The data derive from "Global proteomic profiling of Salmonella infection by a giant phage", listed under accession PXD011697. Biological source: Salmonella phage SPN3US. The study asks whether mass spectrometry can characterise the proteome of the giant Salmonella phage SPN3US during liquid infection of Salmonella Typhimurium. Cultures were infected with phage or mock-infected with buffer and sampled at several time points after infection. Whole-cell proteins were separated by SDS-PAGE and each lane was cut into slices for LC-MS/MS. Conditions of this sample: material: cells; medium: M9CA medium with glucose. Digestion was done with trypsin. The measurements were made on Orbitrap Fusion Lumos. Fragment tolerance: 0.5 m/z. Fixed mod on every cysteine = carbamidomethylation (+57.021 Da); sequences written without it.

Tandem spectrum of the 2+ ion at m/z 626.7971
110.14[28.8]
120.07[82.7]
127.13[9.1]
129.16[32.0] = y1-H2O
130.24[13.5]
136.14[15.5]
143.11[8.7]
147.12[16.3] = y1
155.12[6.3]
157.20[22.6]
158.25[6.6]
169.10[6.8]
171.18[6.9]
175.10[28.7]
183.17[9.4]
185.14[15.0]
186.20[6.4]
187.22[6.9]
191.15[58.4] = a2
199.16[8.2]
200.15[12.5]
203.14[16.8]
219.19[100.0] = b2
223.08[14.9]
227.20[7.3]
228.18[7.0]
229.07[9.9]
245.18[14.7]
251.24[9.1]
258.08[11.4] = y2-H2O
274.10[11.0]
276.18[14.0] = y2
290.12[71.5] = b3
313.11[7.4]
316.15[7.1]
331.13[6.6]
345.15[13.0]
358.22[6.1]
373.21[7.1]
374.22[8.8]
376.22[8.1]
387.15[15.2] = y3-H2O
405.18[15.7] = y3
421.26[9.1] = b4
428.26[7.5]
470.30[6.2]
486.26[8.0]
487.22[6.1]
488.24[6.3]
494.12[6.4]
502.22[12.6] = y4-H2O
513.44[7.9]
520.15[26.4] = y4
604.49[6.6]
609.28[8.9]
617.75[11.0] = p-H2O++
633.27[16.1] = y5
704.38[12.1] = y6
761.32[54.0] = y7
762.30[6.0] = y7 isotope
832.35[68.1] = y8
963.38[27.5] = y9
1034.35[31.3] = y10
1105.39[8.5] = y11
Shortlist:
* FAAMAGAIDEEK (99%)
Mods: none | Chemical formula: C54H85N13O19S | Calculated monoisotopic mass: 1251.5805 Da | Precursor error: -0.7 ppm | Bonds covered: 11 of 11 | Order taken from the database: none